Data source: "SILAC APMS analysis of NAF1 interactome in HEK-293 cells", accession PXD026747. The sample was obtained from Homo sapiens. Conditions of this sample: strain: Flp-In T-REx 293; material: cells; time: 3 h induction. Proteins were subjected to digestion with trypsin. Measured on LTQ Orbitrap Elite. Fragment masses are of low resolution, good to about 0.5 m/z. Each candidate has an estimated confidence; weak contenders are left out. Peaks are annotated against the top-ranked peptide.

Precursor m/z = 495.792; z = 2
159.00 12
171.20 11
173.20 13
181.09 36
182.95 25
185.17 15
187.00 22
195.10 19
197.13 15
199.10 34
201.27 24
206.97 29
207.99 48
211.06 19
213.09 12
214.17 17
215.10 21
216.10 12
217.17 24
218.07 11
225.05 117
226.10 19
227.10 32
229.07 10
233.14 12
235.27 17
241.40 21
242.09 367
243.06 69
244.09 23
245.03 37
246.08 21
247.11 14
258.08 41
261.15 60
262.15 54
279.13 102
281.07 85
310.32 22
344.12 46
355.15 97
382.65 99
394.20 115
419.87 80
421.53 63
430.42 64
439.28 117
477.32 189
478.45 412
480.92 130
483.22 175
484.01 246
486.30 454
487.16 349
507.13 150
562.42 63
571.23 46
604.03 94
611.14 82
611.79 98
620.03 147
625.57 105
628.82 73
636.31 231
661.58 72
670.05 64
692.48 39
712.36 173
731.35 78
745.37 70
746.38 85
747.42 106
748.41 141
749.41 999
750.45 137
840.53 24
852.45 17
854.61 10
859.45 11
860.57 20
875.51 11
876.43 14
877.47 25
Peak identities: {"279.13": "y2+ +QK(+4)", "394.20": "y3+ +D", "507.13": "y4+ +I", "636.31": "y5+ +E", "749.41": "y6+ +L", "877.47": "y7+ +Q", "439.28": "y7++", "242.09": "b2+ +LQ", "355.15": "b3+ +L", "712.36": "b6+ +EID", "840.53": "b7+ +Q", "261.15": "y2-H2O+", "731.35": "y6-H2O+", "225.05": "b2-NH3+", "486.30": "p-H2O++", "750.45": "y6+ M+1"}
Potential peptides:
1. LQLEIDQK(+4), very strong, 99%
Modifications: a SILAC label on K8
Chemical formula: C43H71[2H]4N11O15
Intensity explained: 44%
Backbone bonds with an ion: 7 of 7
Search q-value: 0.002
Protein: Nuclear migration protein nudC (NUDC, Q9Y266)
Species: Homo sapiens
Observed mass: 989.569 Da